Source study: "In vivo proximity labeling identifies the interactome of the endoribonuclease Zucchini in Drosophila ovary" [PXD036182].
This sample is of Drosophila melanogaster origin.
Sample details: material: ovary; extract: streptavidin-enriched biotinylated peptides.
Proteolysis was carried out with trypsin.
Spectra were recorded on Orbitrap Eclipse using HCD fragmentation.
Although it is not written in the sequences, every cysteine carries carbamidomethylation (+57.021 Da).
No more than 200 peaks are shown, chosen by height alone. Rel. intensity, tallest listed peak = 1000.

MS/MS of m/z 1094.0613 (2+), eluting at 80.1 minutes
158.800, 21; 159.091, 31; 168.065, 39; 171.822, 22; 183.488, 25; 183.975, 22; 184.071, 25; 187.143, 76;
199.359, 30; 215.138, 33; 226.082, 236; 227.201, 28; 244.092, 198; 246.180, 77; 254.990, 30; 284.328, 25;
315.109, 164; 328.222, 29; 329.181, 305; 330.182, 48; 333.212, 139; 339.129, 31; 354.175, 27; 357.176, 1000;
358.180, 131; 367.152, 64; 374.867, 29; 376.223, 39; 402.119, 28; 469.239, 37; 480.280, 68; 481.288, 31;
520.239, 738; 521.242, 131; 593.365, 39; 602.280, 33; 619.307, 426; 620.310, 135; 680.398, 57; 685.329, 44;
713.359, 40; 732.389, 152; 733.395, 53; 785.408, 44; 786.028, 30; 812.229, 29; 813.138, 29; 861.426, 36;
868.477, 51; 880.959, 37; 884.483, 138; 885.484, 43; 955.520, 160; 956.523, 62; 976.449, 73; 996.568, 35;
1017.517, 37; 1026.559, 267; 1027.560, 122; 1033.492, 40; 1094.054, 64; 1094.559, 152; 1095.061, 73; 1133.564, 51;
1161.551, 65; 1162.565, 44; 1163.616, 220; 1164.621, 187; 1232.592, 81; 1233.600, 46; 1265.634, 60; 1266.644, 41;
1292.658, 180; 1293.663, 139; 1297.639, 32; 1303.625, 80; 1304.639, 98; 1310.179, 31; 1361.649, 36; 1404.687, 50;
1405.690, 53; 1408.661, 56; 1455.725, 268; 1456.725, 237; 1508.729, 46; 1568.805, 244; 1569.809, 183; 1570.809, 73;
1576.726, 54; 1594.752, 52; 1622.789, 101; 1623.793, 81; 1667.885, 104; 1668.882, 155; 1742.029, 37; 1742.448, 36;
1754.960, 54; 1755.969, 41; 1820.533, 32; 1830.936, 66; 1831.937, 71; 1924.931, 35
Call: (ac)-SNLYVLYEHAAGFSLFSVK (confident)
Modified residues: acetylation on the N-terminus
Chemical formula: C104H151N23O29
Error: +1.5 ppm
Share of listed intensity explained: 78%
Cleavages seen: 15 of 18
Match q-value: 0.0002
From protein: Nucleolar protein 56 (Nop56, Q8IGT5)
Position in protein: 2-20
Organism: Drosophila melanogaster
Neutral mass: 2186.108 Da
Order taken from the database: S1-N2, G12-F13, V18-K19
Fragment ions:
- 357.176: b3
- 520.239: b4
- 619.307: b5
- 329.181: a3
- 1455.725: y13
- 1026.559: y10
- 1568.805: y14
- 1456.725: y13 isotope
- 226.082: b2-H2O
- 1163.616: y11
- 244.092: b2
- 1164.621: y11 isotope
- 1569.809: y14 isotope
- 1292.658: y12
- 955.520: y9
- 1668.882: y15 isotope
- 732.389: b6
- 1094.559: p 2+ isotope
- 1293.663: y12 isotope
- 333.212: y3
- 884.483: y8
- 620.310: b5 isotope
- 521.242: b4 isotope
- 358.180: b3 isotope
- 1027.560: y10 isotope
- 1667.885: y15
- 1304.639: b11 isotope
- 1232.592: b10
- 1303.625: b11
- 246.180: y2
- 1095.061: p 2+ 2nd isotope
- 1570.809: y14 2nd isotope
- 1831.937: y16 isotope
- 480.280: y4
- 1830.936: y16
- 1161.551: b9
- 1094.054: p 2+
- 956.523: y9 isotope
- 680.398: y6
- 1576.726: b14-H2O
- 733.395: b6 isotope
- 1594.752: b14
- 1133.564: a9
- 330.182: a3 isotope
- 1233.600: b10 isotope
- 885.484: y8 isotope
- 376.223: internal LYV
- 593.365: y5
- 602.280: b5-NH3
- 481.288: y4 isotope